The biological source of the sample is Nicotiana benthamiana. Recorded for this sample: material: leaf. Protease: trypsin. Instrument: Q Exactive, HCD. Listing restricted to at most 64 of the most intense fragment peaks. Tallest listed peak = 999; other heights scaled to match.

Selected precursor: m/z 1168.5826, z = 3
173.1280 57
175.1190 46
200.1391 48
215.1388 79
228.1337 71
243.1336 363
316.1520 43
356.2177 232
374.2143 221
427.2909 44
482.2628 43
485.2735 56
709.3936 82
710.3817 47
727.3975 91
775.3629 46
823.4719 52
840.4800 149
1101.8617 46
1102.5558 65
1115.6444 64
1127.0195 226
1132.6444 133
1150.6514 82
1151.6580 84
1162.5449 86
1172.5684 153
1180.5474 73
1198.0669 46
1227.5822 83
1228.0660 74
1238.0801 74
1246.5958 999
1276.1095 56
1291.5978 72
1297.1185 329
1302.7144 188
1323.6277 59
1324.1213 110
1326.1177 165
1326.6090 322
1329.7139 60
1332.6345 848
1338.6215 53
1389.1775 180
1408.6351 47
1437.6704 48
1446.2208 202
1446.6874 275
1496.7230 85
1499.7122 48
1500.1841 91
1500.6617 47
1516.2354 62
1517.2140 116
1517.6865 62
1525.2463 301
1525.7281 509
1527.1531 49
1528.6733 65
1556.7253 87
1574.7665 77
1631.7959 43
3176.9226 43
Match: IEIVGTNIATPAAPAFNGAFGFGDTNGGPRTDQAR (prob. 90%)
Modifications: none
Calculated mass: 3502.7229 Da
Mass error: +0.9 ppm
Matched intensity: 62%
Bonds covered: 14 of 34
Protein match: ALY protein (aly, Q68VB5)
Position in protein: 165-199
Precursor neutral mass: 3502.726 Da
Order taken from the database: I1-E2, T6-N7, P14-D24, T25-D32, Q33-A34
Fragment matches: 175.1190 = y1; 200.1391 = NI-CO internal; 215.1388 = a2; 228.1337 = NI internal; 243.1336 = b2; 356.2177 = b3; 374.2143 = y3; 709.3936 = b7-H2O; 710.3817 = b7-NH3; 727.3975 = b7; 840.4800 = b8; 1127.0195 = y22^2; 1162.5449 = y23^2; 1172.5684 = y11; 1198.0669 = y24^2; 1238.0801 = y25-NH3^2; 1246.5958 = y25^2; 1297.1185 = y26^2; 1323.6277 = y27-H2O^2; 1324.1213 = y27-NH3^2; 1326.6090 = y13-H2O; 1332.6345 = y27^2; 1389.1775 = y28^2; 1437.6704 = y29-NH3^2; 1496.7230 = y30^2; 1516.2354 = y31-H2O^2; 1525.2463 = y31^2; 1574.7665 = y32^2